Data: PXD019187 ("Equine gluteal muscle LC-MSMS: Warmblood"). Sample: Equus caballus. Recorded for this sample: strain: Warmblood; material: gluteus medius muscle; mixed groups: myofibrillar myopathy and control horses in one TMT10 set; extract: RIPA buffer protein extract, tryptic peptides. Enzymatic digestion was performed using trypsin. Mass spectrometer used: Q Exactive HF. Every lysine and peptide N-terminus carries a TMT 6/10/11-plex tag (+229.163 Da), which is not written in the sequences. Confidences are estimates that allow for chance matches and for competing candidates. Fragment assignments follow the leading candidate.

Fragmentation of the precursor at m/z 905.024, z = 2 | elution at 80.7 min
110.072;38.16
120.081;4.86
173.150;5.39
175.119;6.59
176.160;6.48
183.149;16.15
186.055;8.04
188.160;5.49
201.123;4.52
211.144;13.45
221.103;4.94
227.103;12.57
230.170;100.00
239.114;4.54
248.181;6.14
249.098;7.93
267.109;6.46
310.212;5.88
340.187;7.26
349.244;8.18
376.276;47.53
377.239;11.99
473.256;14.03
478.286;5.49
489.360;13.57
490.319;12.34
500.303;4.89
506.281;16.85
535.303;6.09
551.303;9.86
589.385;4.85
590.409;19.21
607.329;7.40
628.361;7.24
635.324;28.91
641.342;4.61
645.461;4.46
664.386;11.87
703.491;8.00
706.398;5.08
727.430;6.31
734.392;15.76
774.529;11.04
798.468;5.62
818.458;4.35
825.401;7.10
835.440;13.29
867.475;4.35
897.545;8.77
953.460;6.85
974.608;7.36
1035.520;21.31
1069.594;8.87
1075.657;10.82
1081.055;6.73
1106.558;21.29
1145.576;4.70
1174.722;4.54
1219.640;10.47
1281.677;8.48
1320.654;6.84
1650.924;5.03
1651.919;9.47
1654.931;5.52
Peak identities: 376.276 y1, 489.360 y2, 590.409 y3, 703.491 y4, 774.529 y5, 974.608 y7, 1075.657 y8, 1174.722 y9, 377.239 b1, 506.281 b2, 635.324 b3, 734.392 b4, 835.440 b5, 1035.520 b7, 1106.558 b8, 1219.640 b9, 349.244 a1, 478.286 a2, 607.329 a3, 706.398 a4, 120.081 immonium F, 230.170 tag ion
Sequence: FEEVTAEAITLK [99%]
Backbone bonds with an ion: 10 of 11
Organism: Equus caballus
Observed mass: 1808.033 Da
Order taken from the database: A6-E7